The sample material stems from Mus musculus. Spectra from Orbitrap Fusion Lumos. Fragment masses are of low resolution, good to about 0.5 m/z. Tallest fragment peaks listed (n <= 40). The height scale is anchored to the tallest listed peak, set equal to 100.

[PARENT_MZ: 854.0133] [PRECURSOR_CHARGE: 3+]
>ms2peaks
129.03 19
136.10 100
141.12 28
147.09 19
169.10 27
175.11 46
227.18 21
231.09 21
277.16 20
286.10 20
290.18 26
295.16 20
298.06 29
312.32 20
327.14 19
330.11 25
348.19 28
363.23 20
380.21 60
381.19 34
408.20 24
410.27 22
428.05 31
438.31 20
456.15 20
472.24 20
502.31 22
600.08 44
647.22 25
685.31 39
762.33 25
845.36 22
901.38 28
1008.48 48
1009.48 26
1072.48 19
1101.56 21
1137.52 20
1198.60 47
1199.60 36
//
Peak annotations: nothing assigned
Interpretation: no reliable match
Observed mass: 2559.018 Da